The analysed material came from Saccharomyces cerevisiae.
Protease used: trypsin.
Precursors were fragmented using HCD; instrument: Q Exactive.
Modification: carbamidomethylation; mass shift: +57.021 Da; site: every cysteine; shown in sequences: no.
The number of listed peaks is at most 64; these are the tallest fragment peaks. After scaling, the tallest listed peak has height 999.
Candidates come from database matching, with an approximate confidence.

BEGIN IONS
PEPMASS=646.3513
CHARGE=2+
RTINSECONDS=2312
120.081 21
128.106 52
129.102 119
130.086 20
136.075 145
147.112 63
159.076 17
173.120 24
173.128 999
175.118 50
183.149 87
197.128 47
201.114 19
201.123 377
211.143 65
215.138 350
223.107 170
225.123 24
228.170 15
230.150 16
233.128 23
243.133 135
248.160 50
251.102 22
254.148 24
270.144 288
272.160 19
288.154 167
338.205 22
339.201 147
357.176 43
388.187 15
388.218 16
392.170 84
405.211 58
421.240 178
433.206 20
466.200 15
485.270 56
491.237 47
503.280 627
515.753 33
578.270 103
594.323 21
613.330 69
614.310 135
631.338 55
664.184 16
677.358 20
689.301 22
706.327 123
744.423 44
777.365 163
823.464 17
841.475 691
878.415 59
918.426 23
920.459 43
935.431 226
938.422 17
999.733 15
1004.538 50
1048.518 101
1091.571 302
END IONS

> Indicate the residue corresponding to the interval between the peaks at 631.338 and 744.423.
Spacing 113.085 -> leucine or isoleucine (L/I), residue mass 113.084.

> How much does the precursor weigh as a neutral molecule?
In daltons, 1290.688, from (m/z − 1.00728) × 2.

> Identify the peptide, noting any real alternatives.
TVSYPIQPSATK
Conf.: 0.99
Alternative assignments: none close

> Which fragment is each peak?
{"147.112": "y1 +K", "248.160": "y2 +T", "503.280": "y5 +PSA", "631.338": "y6 +Q", "744.423": "y7 +I", "841.475": "y8 +P", "421.240": "y8^2", "1004.538": "y9 +Y", "1091.571": "y10 +S", "201.123": "b2 +TV", "288.154": "b3 +S", "129.102": "y1-H2O", "130.086": "y1-NH3", "230.150": "y2-H2O", "388.218": "y4-H2O", "485.270": "y5-H2O", "613.330": "y6-H2O", "614.310": "y6-NH3", "823.464": "y8-H2O", "270.144": "b3-H2O", "433.206": "b4-H2O", "173.128": "a2", "159.076": "internal SA", "183.149": "internal PI-CO", "211.143": "internal PI", "223.107": "internal SY-CO", "251.102": "internal SY", "339.201": "internal PIQ", "357.176": "internal PSAT", "594.323": "internal PIQPSA", "136.075": "immonium Y"}